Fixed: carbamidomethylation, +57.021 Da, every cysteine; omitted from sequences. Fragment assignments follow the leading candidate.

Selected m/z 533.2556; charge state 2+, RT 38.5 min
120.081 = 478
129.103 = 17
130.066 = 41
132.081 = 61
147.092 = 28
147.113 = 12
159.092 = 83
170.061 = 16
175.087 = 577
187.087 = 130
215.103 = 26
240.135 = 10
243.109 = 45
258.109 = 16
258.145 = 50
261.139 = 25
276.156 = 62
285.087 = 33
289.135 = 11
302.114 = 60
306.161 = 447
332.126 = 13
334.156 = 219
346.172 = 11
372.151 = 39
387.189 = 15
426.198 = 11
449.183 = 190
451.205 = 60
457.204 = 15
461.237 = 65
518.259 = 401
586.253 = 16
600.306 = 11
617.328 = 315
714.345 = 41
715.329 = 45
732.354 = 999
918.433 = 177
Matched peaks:
- 147.113: y1
- 276.156: y2
- 461.237: y4
- 518.259: y5
- 617.328: y6
- 732.354: y7
- 918.433: y8
- 334.156: b2
- 449.183: b3
- 129.103: y1-H2O
- 258.145: y2-H2O
- 387.189: y3-NH3
- 600.306: y6-NH3
- 714.345: y7-H2O
- 715.329: y7-NH3
- 451.205: y8-NH3²⁺
- 306.161: a2
- 215.103: int. DV
- 243.109: int. GGQ
- 258.109: int. QE
- 302.114: int. WD
- 372.151: int. GGQE
- 120.081: imm. F
- 159.092: imm. W
Best candidate: FWDVGGQEK, 99%
Modifications: none
Elemental formula: C49H68N12O15
Error: +3.7 ppm
Share of listed intensity explained: 80%
Backbone bonds with an ion: 7 of 8
Precursor neutral mass: 1064.497 Da
Residues whose order the peaks leave open: G6-Q7

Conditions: Taxon: Homo sapiens. Frag. method: HCD.